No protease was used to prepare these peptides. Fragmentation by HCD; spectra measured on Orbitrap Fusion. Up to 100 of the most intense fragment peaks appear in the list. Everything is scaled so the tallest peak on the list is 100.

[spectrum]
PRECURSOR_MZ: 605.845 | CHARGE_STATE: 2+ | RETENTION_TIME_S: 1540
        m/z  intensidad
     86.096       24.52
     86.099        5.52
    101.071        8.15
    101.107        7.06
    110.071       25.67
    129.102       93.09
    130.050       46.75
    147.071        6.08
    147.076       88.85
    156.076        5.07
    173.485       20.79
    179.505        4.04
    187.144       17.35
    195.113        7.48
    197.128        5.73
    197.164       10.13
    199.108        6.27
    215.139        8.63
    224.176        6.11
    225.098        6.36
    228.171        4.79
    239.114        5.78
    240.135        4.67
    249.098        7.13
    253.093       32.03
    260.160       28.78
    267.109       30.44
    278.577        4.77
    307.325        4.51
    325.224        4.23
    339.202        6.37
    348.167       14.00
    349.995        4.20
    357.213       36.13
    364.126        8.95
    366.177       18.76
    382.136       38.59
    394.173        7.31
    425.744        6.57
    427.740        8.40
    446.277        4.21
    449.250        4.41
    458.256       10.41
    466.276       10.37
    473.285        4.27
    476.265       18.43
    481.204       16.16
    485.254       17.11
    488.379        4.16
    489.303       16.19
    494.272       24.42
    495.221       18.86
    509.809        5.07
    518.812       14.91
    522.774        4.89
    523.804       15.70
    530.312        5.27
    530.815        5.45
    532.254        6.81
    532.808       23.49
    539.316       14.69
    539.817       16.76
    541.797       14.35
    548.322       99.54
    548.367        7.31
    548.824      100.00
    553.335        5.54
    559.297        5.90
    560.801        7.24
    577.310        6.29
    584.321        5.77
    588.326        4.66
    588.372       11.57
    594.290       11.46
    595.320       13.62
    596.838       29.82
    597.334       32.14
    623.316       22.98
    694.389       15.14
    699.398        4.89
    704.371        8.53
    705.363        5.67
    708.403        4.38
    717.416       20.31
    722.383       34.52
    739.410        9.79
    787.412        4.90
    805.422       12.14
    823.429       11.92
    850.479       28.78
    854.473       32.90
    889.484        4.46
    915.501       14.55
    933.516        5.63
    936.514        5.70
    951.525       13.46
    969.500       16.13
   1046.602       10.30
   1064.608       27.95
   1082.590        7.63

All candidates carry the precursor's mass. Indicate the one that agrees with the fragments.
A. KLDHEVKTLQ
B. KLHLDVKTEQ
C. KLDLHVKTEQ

Candidate A, KLDHEVKTLQ.

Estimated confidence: high, 99%
Peak identities: 147.076 (y1+); 130.050 (y1-NH3+); 382.136 (internal DHE); 357.213 (b3+); 722.383 (b6+); 854.473 (y7+); 597.334 (p-NH3++); 253.093 (internal DH); 267.109 (internal HE); 596.838 (p-H2O++); 260.160 (y2+); 850.479 (b7+); 1064.608 (b9+); 110.071 (H immonium); 86.096 (L/I immonium); 494.272 (b4+); 532.808 (b9++); 623.316 (b5+); 717.416 (y6+); 495.221 (internal LDHE); 366.177 (internal LDH); 476.265 (b8++); 187.144 (internal TL-CO); 485.254 (y8++); 489.303 (y4+); 481.204 (internal DHEV); 969.500 (y8+); 523.804 (b9-H2O++); 694.389 (a6+); 541.797 (y9++); 595.320 (a5+); 951.525 (b8+); 588.372 (y5+); 466.276 (a4+); 1046.602 (b9-H2O+); 364.126 (internal DHE-H2O); 215.139 (internal TL); 704.371 (b6-H2O+); 427.740 (y7++); 101.071 (Q immonium); 1082.590 (y9+); 249.098 (internal HE-H2O); 101.107 (a1+); 425.744 (b7++); 339.202 (b3-H2O+); 225.098 (internal DH-CO); 224.176 (b2-H2O+); 239.114 (internal HE-CO); 197.128 (internal TL-H2O); 705.363 (b6-NH3+); 933.516 (b8-H2O+); 699.398 (y6-H2O+); 228.171 (internal VK)